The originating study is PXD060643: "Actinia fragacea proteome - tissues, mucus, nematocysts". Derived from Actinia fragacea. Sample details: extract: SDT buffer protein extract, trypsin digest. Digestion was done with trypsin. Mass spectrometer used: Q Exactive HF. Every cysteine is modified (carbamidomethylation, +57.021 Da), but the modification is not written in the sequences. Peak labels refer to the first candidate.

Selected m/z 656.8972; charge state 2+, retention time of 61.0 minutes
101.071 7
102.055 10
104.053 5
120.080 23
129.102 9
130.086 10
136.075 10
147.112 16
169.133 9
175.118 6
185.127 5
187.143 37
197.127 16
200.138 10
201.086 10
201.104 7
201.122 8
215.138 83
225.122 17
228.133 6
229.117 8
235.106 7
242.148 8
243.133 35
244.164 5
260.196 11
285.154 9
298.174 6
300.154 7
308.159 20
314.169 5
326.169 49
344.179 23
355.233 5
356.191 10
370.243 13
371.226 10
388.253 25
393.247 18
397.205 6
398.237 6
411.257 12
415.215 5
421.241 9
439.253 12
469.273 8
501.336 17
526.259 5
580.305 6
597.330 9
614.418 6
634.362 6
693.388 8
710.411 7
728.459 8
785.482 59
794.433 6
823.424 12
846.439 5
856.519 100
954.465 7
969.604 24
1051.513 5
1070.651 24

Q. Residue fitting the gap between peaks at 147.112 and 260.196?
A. Difference 113.084, in line with leucine or isoleucine (L/I) (residue mass 113.084).

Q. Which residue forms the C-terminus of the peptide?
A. Lysine (K)

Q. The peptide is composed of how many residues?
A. Residue count: 12.

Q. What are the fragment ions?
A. 101.071 imm(Q), 102.055 a1, 129.102 y1-H2O, 130.086 y1-NH3, 147.112 y1, 185.127 IA internal, 200.138 NL-CO internal, 215.138 a2, 225.122 b2-H2O, 228.133 NL internal, 242.148 IQ internal, 243.133 b2, 260.196 y2, 285.154 GNL internal, 326.169 b3-H2O, 344.179 b3, 355.233 LIQ internal, 356.191 IAGN internal, 370.243 y3-H2O, 371.226 y3-NH3, 388.253 y3, 393.247 y7^2, 398.237 GNLI internal, 439.253 b4-H2O, 469.273 NLIQ internal, 501.336 y4, 614.418 y5, 728.459 y6, 785.482 y7, 794.433 b8-H2O, 856.519 y8, 969.604 y9, 1070.651 y10

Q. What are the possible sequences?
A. ELTIAGNLIQIK (firm)

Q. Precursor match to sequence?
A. Calculated m/z: 656.8954; error: +2.8 ppm.